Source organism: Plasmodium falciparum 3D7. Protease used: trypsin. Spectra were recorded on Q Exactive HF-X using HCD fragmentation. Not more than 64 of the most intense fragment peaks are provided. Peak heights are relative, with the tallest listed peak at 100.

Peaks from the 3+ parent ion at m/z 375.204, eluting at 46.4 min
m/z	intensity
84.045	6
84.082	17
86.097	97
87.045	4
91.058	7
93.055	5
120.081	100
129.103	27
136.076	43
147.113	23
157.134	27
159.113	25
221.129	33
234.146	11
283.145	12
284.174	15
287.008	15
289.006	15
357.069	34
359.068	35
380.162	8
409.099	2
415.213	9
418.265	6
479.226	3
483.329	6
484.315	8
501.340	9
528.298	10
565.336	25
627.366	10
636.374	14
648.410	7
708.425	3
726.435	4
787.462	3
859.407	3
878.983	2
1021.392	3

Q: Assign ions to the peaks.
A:
* 84.082 = immonium K-NH3
* 86.097 = immonium L/I
* 120.081 = immonium F
* 129.103 = y1-H2O
* 136.076 = immonium Y
* 147.113 = y1
* 283.145 = a2
* 284.174 = y2
* 380.162 = b3-H2O
* 415.213 = y3
* 479.226 = b4-H2O
* 528.298 = y4
* 627.366 = y5
* 726.435 = y6

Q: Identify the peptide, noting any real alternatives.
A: FYSVVLMHK, 0.99

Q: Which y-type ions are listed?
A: y1, y2, y3, y4, y5 and y6.

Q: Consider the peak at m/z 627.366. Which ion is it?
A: Ion y5 is the peak at m/z 627.366: the last 5 residues (VLMHK), charge 1+.

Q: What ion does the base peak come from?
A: Assignment for m/z 120.081: immonium F, i.e. the immonium ion of phenylalanine.